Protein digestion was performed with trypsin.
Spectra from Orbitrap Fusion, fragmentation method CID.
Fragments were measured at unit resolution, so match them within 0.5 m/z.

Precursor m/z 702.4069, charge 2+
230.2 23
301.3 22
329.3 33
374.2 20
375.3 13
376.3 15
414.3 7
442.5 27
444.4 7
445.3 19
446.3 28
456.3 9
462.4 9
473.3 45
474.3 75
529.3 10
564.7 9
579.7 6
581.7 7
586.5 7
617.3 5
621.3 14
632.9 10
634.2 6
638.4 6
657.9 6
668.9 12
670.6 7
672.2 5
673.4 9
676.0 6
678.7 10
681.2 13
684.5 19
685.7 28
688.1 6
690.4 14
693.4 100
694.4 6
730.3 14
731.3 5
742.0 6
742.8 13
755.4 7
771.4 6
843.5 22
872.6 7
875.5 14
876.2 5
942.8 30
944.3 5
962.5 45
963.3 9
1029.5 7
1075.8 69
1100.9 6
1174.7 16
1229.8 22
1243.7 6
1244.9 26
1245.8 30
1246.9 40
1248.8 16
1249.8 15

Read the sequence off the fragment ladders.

Converting the precursor at m/z 702.4069 (2+) to neutral mass gives 1402.799 Da.

y series (read from the C-terminus; start 19.018, water plus a proton):
y 462.4: +443.4 = a gap, left open
y 875.5: +413.1 = a gap, left open
y 962.5: +87.0 = S
y 1075.8: +113.3 = L/I
Subtract the last y ion from the whole peptide (MH+): 328.0 = V with the terminal +229.16

Series: b; read from: N-terminus; start: a proton (1.007):
b1 329.3: +328.3 = V with the terminal +229.16
b2 442.5: +113.2 = L/I
b3 529.3: +86.8 = S
b4 586.5: +57.2 = G
b5 673.4: +86.9 = S
b6 730.3: +56.9 = G
b7 843.5: +113.2 = L/I
b8 942.8: +99.3 = V
b9 1029.5: +86.7 = S
b10 1100.9: +71.4 = A
b11 1229.8: +128.9 = E
Delta mass, final b ion to full peptide (MH+ minus water): 156.0 = R

The peptide that matches is [+229.1629]-VISGSGLVSAER, with a calculated mass of 1402.798 Da. The ladders do not distinguish L from I.

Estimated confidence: firm
Peak annotations:
ion	m/z
a1+	301.3
b1+	329.3
a2+	414.3
b2+	442.5
y4-H2O+	444.4
y4-NH3+	445.3
y4+	462.4
b3+	529.3
b4+	586.5
b5+	673.4
parent-H2O++	693.4
b6+	730.3
b6+ isotope	731.3
b7+	843.5
y9+	875.5
b8+	942.8
y10+	962.5
y10+ isotope	963.3
b9+	1029.5
y11+	1075.8
b10+	1100.9
b11+	1229.8